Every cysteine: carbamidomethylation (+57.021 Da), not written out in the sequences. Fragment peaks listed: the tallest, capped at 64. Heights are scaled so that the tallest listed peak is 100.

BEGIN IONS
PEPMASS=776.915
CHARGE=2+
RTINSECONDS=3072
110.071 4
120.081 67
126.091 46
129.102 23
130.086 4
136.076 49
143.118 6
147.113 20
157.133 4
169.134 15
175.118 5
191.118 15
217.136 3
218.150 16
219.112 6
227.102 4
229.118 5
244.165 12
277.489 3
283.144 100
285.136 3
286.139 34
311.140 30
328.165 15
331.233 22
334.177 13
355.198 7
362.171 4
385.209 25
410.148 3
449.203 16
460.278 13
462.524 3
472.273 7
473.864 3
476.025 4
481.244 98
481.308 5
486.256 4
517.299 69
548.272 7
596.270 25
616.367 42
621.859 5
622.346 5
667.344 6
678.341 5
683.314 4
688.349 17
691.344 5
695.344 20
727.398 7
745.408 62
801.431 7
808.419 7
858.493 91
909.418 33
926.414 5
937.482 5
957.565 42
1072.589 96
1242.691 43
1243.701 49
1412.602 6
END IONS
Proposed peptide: FYK(+42.01)DVLEVGELAK (prob. 0.99)
Modified residues: acetylation on K3
Elemental formula: C73H113N15O22
Theoretical neutral mass: 1551.8185 Da
Bond coverage: 11 of 12
From protein: N-alpha-acetyltransferase 50 (NAA50, Q9GZZ1)
Residues: 35-47
Observed mass: 1551.815 Da
Residues the ladder does not order: F1-Y2
Marked peaks: 120.081: imm(F), 126.091: imm(K(ac)-NH3), 129.102: y1-H2O, 130.086: y1-NH3, 136.076: imm(Y), 143.118: imm(K(ac)), 147.113: y1, 218.150: y2, 229.118: int EV, 283.144: a2, 286.139: int K(+42.01)D, 311.140: b2, 331.233: y3, 334.177: int YK(+42.01), 385.209: int K(+42.01)DV, 449.203: int YK(+42.01)D, 460.278: y4, 481.244: b3, 517.299: y5, 548.272: int YK(+42.01)DV, 596.270: b4, 616.367: y6, 621.859: y11 2+, 667.344: a5, 695.344: b5, 727.398: y7-H2O, 745.408: y7, 808.419: b6, 858.493: y8, 957.565: y9, 1072.589: y10, 1242.691: y11, 1243.701: y11 13C

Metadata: Sample: Homo sapiens. The digestion used trypsin. MS2 fragmentation method: HCD.